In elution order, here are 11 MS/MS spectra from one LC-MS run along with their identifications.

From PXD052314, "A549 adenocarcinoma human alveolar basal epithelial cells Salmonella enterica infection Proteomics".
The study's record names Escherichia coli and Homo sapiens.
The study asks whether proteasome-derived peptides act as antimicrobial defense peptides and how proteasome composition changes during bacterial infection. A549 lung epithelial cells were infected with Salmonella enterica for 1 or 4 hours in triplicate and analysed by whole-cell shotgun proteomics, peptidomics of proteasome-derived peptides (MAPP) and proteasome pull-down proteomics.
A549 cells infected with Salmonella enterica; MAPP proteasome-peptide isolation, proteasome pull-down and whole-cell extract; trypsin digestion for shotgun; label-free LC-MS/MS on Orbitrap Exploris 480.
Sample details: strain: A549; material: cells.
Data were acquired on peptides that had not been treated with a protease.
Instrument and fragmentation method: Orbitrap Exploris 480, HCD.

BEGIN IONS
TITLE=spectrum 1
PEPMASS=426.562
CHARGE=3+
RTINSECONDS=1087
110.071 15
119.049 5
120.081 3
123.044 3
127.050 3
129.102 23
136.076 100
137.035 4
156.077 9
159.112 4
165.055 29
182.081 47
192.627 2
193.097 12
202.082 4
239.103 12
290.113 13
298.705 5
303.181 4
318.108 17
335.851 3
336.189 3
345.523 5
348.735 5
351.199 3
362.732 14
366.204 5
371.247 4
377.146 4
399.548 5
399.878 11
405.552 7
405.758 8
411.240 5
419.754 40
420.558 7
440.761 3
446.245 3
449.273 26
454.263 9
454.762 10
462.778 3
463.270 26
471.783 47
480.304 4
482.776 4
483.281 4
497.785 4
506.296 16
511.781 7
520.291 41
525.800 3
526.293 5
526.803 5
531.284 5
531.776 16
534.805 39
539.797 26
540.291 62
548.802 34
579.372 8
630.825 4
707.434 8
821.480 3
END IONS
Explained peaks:
- y1 +Y, 182.08
- y2 +G, 239.10
- b3^2 +ARR, 192.63
- b5^2 +IV, 298.71
- b6^2 +Q, 362.73
- b7^2 +N, 419.75
- b8^2 +S, 463.27
- b9^2 +N, 520.29
- b10^2 +G, 548.80
- b4-NH3, 480.30
- b5-NH3, 579.37
- b6-NH3, 707.43
- b7-NH3, 821.48
- b7-NH3^2, 411.24
- b8-H2O^2, 454.26
- b9-NH3^2, 511.78
- b10-H2O^2, 539.80
- b10-NH3^2, 540.29
- prec-H2O^3, 420.56
- int. NS, 202.08
- imm(Y), 136.08
- b8-H2O^2 iso1, 454.76
Likeliest peptide: ARRIVQNSNGY, 0.99
PTMs: none; Explained intensity: 55%; Neutral mass: 1276.664 Da

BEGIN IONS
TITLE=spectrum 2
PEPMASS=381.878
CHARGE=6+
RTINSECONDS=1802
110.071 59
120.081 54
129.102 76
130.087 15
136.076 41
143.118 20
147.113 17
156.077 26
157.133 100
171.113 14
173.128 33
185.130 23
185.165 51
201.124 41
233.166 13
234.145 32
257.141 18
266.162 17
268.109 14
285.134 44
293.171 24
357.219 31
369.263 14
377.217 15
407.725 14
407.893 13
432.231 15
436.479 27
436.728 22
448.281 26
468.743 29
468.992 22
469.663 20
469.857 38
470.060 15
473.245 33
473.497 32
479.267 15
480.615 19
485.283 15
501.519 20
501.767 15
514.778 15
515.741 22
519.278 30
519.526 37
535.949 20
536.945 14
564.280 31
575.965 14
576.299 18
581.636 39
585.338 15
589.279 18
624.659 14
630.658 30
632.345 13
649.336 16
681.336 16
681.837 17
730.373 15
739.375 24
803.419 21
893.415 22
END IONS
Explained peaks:
- y1 +K, 147.11
- y2 +S, 234.15
- y4 +TL, 448.28
- y5 +H, 585.34
- y5^2, 293.17
- y6^2 +K, 357.22
- y13^2, 739.38
- y14^2 +K, 803.42
- y14^3, 535.95
- y15^3 +H, 581.64
- y16^3 +F, 630.66
- y1-H2O, 129.10
- y1-NH3, 130.09
- y13-H2O^2, 730.37
- a2, 185.17
- imm(H), 110.07
- imm(F), 120.08
- imm(Y), 136.08
Likeliest peptide: LVAIFHKYSGREGDKHTLSK, 0.90
PTMs: none; Explained intensity: 36%; Neutral mass: 2285.224 Da

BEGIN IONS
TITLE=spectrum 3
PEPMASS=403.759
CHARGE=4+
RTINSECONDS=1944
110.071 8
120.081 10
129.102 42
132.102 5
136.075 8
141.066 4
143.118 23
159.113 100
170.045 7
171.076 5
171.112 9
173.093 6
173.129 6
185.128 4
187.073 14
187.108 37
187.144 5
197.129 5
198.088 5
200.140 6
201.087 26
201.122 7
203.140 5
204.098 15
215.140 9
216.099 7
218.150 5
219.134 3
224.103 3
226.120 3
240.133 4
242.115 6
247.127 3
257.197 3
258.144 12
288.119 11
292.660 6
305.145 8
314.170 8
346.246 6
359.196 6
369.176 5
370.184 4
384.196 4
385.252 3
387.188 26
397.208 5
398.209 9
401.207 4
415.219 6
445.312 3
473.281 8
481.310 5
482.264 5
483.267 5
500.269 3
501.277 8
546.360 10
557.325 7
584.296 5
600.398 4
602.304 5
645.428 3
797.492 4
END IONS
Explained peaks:
- y2 +KA, 218.15
- y3 +K, 346.25
- y4 +V, 445.31
- y5 +T, 546.36
- y6 +V, 645.43
- y11^2, 600.40
- y13^3 +NK, 481.31
- b2 +AV, 171.11
- y2-H2O, 200.14
- y2-NH3, 201.12
- a2, 143.12
Likeliest peptide: AVNKIKEIAVTVKKA, 0.90
PTMs: none; Explained intensity: 13%; Neutral mass: 1611.007 Da

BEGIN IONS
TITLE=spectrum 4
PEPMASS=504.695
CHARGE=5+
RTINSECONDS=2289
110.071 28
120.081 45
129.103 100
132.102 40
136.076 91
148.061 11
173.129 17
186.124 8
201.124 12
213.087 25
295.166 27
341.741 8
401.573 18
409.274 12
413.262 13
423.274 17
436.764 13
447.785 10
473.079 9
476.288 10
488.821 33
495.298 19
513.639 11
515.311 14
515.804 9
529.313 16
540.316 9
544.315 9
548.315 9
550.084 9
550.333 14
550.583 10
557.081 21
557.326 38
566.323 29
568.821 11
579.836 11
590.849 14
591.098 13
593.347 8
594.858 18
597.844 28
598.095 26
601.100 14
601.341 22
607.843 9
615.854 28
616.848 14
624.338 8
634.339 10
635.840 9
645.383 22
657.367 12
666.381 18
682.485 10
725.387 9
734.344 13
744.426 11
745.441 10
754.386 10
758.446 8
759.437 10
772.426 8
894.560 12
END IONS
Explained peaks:
- y1 +I, 132.10
- y2 +Y, 295.17
- y8^2, 488.82
- y10^2 +PD, 594.86
- y11^2 +T, 645.38
- y13^2 +TV, 745.44
- b4, 413.26
- b7 +MSL, 744.43
- b8^2 +K, 436.76
- b10^2 +GT, 515.80
- b11^2 +T, 566.32
- b12^2 +V, 615.85
- b13^2 +T, 666.38
- b15^2 +PD, 772.43
- b13-H2O^2, 657.37
- imm(Y), 136.08
Likeliest peptide: RAGKMSLKGTTVTPDKRKGLVYI, 0.90
PTMs: none; Explained intensity: 33%; Neutral mass: 2518.439 Da

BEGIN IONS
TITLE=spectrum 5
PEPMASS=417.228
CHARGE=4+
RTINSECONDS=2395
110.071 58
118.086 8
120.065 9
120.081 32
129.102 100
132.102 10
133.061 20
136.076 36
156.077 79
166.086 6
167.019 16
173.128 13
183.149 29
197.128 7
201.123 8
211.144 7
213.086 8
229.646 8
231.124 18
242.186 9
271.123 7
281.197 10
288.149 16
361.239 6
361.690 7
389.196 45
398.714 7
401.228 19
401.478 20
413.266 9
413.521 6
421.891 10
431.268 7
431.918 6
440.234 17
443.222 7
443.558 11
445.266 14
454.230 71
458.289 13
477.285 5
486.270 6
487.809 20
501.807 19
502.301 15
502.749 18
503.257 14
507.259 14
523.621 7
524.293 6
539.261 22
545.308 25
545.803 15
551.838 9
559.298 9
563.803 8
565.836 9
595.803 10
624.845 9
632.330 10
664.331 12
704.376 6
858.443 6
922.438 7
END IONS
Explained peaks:
- y1 +H, 156.08
- y9^2, 539.26
- y10^2 +L, 595.80
- y11^2 +H, 664.33
- y11^3, 443.22
- y13^3 +LK, 523.62
- b2 +PL, 211.14
- b11^2, 624.85
- y9-CH4SO^2, 507.26
- y10-CH4SO^2, 563.80
- y11-CH4SO^2, 632.33
- b4-H2O, 458.29
- b4-H2O^2, 229.65
- a2, 183.15
- prec-CH4SO^4, 401.23
- imm(H), 110.07
- imm(Y), 136.08
- prec-CH4SO^4 iso1, 401.48
- y11^3 iso1, 443.56
Likeliest peptide: PLKHLADRVAM(ox)YVH, 0.99
PTMs: oxidation on M11; Explained intensity: 36%; Neutral mass: 1664.883 Da

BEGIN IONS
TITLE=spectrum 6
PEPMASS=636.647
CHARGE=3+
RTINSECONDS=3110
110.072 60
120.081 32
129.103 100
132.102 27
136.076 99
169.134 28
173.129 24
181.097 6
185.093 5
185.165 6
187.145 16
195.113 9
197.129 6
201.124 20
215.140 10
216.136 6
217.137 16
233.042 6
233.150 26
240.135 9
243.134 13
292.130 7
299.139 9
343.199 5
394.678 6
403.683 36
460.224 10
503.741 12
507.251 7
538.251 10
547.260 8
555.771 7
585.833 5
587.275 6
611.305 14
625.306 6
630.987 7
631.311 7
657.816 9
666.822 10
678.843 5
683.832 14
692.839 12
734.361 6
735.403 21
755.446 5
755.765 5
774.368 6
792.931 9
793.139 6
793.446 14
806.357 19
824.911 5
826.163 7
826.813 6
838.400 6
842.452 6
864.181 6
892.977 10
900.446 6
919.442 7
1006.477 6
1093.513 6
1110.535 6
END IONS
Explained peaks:
- y1 +I, 132.10
- y2 +T, 233.15
- b6, 806.36
- b6^2, 403.68
- b7 +L, 919.44
- b7^2, 460.22
- b8 +S, 1006.48
- b8^2, 503.74
- b9 +S, 1093.51
- b9^2, 547.26
- b10^2 +K, 611.31
- b11^2 +Y, 692.84
- b12^2 +Y, 774.37
- b13^2 +Q, 838.40
- y2-H2O, 215.14
- y3-H2O, 343.20
- y4-NH3, 507.25
- b6-H2O^2, 394.68
- b9-H2O^2, 538.25
- b11-H2O^2, 683.83
- int. LS-CO, 173.13
- int. LS, 201.12
- int. SK, 216.14
- int. YQ, 292.13
- imm(H), 110.07
- imm(F), 120.08
- imm(Y), 136.08
Likeliest peptide: HSRFYDLSSKYYQTI, 0.99
PTMs: none; Explained intensity: 55%; Neutral mass: 1906.919 Da

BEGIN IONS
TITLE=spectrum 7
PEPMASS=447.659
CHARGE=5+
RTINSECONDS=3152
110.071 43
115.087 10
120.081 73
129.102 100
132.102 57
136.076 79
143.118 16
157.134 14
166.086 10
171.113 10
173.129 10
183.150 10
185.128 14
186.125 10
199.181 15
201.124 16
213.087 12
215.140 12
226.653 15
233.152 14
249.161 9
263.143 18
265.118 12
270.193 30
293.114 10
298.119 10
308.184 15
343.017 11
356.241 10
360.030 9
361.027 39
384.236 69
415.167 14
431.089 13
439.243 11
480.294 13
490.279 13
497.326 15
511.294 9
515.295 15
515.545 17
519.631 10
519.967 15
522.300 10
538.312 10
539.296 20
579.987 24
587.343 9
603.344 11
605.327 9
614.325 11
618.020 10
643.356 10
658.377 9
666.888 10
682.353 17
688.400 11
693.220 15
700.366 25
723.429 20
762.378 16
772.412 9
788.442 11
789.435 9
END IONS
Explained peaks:
- y1 +L, 132.10
- y2 +T, 233.15
- y9^2, 538.31
- y11^2 +KE, 666.89
- y12^2 +L, 723.43
- y14^3 +YE, 579.99
- b2 +RL, 270.19
- b3 +N, 384.24
- b4 +L, 497.33
- b4^2, 249.16
- b6 +YE, 789.44
- y2-H2O, 215.14
- y5-H2O, 603.34
- y11-NH3^2, 658.38
- b4-NH3, 480.29
- b5-NH3, 643.36
- b6-NH3, 772.41
- a3, 356.24
- imm(Y), 136.08
Likeliest peptide: RLNLYELKEGRQIKPYTL, 0.90
PTMs: none; Explained intensity: 35%; Neutral mass: 2233.259 Da

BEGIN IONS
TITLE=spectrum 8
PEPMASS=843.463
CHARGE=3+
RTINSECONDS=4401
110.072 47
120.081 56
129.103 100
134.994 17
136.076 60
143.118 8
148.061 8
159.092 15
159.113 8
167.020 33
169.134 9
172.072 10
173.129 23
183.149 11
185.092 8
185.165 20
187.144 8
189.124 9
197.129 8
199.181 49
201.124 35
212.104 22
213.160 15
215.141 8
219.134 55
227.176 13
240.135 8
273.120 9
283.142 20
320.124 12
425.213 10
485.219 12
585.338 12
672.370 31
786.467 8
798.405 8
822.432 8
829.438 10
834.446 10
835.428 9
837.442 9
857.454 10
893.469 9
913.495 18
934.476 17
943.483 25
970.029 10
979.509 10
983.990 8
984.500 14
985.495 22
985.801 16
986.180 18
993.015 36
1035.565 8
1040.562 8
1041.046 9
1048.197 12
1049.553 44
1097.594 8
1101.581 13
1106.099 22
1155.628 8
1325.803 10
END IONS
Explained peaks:
- y2 +TV, 219.13
- b2 +GN, 172.07
- b3 +T, 273.12
- b18^2, 943.48
- b19^2 +V, 993.02
- b20^2 +L, 1049.55
- b21^2 +L, 1106.10
- b22^2 +V, 1155.63
- y2-H2O, 201.12
- b18-H2O^2, 934.48
- b19-H2O^2, 983.99
- b19-NH3^2, 984.50
- b20-H2O^2, 1040.56
- b20-NH3^2, 1041.05
- b21-NH3^2, 1097.59
- imm(F), 120.08
Likeliest peptide: GNTPSFGSKIIRGPEDQTVLLVTV, 0.90
PTMs: none; Explained intensity: 31%; Neutral mass: 2527.367 Da

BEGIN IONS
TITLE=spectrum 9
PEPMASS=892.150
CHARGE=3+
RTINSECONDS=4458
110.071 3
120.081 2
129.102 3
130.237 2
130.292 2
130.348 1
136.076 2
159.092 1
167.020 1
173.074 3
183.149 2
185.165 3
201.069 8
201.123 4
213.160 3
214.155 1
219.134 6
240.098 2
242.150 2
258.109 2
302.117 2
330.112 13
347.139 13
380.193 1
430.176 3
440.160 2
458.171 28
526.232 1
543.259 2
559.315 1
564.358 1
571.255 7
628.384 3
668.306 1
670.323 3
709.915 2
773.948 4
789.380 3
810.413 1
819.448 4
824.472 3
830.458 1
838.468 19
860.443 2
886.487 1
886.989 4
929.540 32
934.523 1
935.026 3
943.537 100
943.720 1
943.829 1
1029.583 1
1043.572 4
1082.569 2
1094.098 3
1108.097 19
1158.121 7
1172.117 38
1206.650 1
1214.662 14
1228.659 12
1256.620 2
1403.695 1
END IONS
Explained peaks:
- y2 +VT, 219.13
- y7, 789.38
- y11, 1256.62
- b9^2, 564.36
- b10^2 +Q, 628.38
- b11^2 +Y, 709.92
- b12^2 +Q, 773.95
- b13^2 +E, 838.47
- b14^2 +P, 886.99
- b15^2 +I, 943.54
- b17^2 +PC, 1043.57
- b18^2 +E, 1108.10
- b19^2 +Q, 1172.12
- b20^2 +L, 1228.66
- y2-H2O, 201.12
- b15-H2O^2, 934.52
- b15-NH3^2, 935.03
- int. PC-CO, 173.07
- int. LV-CO, 185.17
- int. PC, 201.07
- int. LV, 213.16
- int. LQ-CO, 214.16
- int. QE-H2O, 240.10
- int. LQ, 242.15
- int. QE, 258.11
- int. PCE, 330.11
- int. PCEQ, 458.17
- int. PCEQL, 571.26
- int. PIPCEQ, 668.31
- int. PCEQLV, 670.32
- imm(Y), 136.08
Likeliest peptide: RLIAQRYLLQYQEPIPCEQLVT, 0.99
PTMs: none; Explained intensity: 72%; Neutral mass: 2673.428 Da

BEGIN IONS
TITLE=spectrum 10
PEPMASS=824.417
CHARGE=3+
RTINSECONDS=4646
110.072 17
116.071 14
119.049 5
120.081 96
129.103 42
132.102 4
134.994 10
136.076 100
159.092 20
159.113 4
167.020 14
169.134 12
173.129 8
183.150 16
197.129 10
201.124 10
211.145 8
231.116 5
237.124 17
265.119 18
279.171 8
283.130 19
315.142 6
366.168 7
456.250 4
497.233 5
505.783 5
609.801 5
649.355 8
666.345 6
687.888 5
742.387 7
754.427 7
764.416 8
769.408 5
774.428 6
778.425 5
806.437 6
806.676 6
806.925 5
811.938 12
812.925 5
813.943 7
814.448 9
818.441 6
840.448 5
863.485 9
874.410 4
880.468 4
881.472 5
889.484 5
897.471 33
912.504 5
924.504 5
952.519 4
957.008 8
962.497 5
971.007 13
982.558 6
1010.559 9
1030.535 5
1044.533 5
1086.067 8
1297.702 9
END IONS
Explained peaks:
- y2 +YT, 283.13
- b3 +AGW, 315.14
- b7, 742.39
- b12, 1297.70
- b12^2, 649.36
- b14^2 +PI, 754.43
- b15^2 +D, 811.94
- b16^2 +G, 840.45
- b17^2 +N, 897.47
- b18^2 +F, 971.01
- b19^2 +F, 1044.53
- y2-H2O, 265.12
- y3-H2O, 366.17
- b18-NH3^2, 962.50
- b20-H2O^2, 1086.07
- int. IP-CO, 183.15
- int. IP, 211.15
- int. PIDGN, 497.23
- imm(F), 120.08
- imm(Y), 136.08
- imm(W), 159.09
Likeliest peptide: AGWADKIQGRTIPIDGNFFTYT, 0.90
PTMs: none; Explained intensity: 54%; Neutral mass: 2470.229 Da

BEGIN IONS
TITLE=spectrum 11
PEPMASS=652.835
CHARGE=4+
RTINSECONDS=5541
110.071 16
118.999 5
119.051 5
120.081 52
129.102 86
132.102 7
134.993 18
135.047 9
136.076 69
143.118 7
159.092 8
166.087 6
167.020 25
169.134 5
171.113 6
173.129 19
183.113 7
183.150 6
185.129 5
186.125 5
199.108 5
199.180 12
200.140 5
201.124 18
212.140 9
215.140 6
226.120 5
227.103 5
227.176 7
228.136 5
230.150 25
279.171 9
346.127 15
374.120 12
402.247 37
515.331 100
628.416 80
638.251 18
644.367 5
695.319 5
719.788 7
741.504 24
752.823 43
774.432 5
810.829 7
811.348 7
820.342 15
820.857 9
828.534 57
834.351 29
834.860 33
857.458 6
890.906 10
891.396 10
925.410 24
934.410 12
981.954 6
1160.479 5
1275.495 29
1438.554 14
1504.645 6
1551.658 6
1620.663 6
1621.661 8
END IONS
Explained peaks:
- y1 +L, 132.10
- y3 +NR, 402.25
- y4 +L, 515.33
- y5 +I, 628.42
- y6 +L, 741.50
- y7 +S, 828.53
- b2 +TK, 230.15
- b12^2, 695.32
- b13 +D, 1504.65
- b13^2, 752.82
- b14^2 +Y, 834.35
- b15^2 +L, 890.91
- b16^2 +S, 934.41
- b2-H2O, 212.14
- b16-H2O^2, 925.41
- b17-H2O^2, 981.95
- int. LS-CO, 173.13
- int. LS-H2O, 183.11
- int. PE-CO, 199.11
- int. LI-CO, 199.18
- int. LN-CO, 200.14
- int. LS, 201.12
- int. PE, 227.10
- int. LI, 227.18
- int. LN, 228.14
- int. ESE, 346.13
- imm(Y), 136.08
- b14^2 iso1, 834.86
Likeliest peptide: TKPESERMPCTEDYLSLILNRL, 0.90
PTMs: none; Explained intensity: 60%; Neutral mass: 2607.311 Da